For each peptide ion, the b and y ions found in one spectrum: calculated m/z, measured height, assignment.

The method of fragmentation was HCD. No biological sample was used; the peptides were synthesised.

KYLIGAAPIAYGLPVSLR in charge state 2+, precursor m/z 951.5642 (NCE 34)
<peaks>
175.119[120] y1;
288.203[30] y2;
292.166[110] b2;
375.235[40] y3;
405.250[250] b3;
488.285[20] y9++;
518.334[140] b4;
571.356[190] y5;
575.355[30] b5;
593.353[20] y11++;
646.392[100] b6;
684.440[30] y6;
717.429[190] b7;
741.462[110] y7;
904.525[100] y8;
927.566[20] b9;
975.562[160] y9;
998.603[10] b10;
1088.646[40] y10;
1185.699[1000] y11;
1256.736[300] y12;
1327.773[130] y13;
1384.795[440] y14;
1497.879[90] y15
</peaks>

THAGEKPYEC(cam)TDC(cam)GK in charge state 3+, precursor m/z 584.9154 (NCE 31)
<peaks>
147.113[60] y1;
204.134[90] y2;
239.114[1000] b2;
310.151[210] b3;
361.185[40] b7++;
364.165[320] y3;
367.172[20] b4;
370.639[10] y6++;
442.717[40] b8++;
479.192[60] y4;
496.215[80] b5;
507.238[30] b9++;
565.218[190] y9++;
580.240[90] y5;
587.253[20] b10++;
624.310[50] b6;
629.266[120] y10++;
693.787[20] y11++;
695.291[60] b12++;
722.298[200] y12++;
740.270[150] y6;
757.816[800] y13++;
826.346[20] y14++;
869.313[110] y7;
1032.376[70] y8;
1129.429[370] y9
</peaks>

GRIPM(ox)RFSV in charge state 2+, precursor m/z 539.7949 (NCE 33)
<peaks>
205.118[30] y2;
214.130[40] b2;
327.214[20] b3;
364.205[20] b6++;
376.692[20] y6++;
481.255[10] b8++;
508.288[1000] y4;
752.376[50] y6;
865.460[20] y7
</peaks>

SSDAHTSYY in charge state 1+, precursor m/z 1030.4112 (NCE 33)
<peaks>
290.098[110] b3;
345.145[80] y2;
361.135[90] b4;
498.194[1000] b5;
599.242[810] b6;
670.283[260] y5;
686.274[310] b7;
741.320[80] y6;
849.337[170] b8
</peaks>

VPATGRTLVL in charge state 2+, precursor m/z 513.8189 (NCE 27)
<peaks>
132.102[40] y1;
197.128[80] b2;
231.170[30] y2;
268.166[20] b3;
398.737[230] b8++;
448.272[80] b9++;
464.285[1000] y9++;
658.425[50] y6;
759.472[160] y7;
796.468[90] b8;
830.509[280] y8;
895.536[30] b9;
927.562[120] y9
</peaks>

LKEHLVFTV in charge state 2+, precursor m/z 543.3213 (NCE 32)
<peaks>
110.071[50] H immonium;
118.086[270] y1;
219.134[1000] y2;
242.186[100] b2;
254.648[30] b4++;
311.190[170] b5++;
360.724[300] b6++;
366.202[110] y3;
371.229[60] b3;
434.258[250] b7++;
484.782[200] b8++;
508.288[370] b4;
621.372[580] b5;
715.414[30] y6;
720.440[840] b6;
867.509[620] b7;
968.556[170] b8
</peaks>

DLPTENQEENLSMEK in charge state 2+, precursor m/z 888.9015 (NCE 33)
<peaks>
147.113[150] y1;
229.118[80] b2;
276.155[190] y2;
326.171[20] b3;
407.196[210] y3;
494.228[530] y4;
607.312[140] y5;
721.355[240] y6;
774.846[1000] y13++;
850.398[250] y7;
979.440[370] y8;
1107.499[220] y9;
1221.542[370] y10;
1350.584[200] y11;
1451.632[150] y12;
1548.685[100] y13
</peaks>

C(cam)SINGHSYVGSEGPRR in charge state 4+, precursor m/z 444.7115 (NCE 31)
<peaks>
175.119[140] y1;
243.151[270] y4++;
248.070[100] b2;
379.699[240] y7++;
415.543[260] y11+++;
429.233[180] y8++;
434.550[110] y12+++;
472.564[370] y13+++;
485.294[20] y4;
510.259[140] y14+++;
510.765[360] y9++;
539.269[170] y15+++;
554.281[1000] y10++;
622.810[140] y11++;
651.321[220] y12++;
708.342[360] y13++;
758.390[30] y7
</peaks>

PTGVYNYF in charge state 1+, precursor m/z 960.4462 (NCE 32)
<peaks>
199.108[280] b2;
256.129[760] b3;
329.150[270] y2;
355.198[1000] b4;
518.261[470] b5;
632.304[280] b6;
795.367[170] b7
</peaks>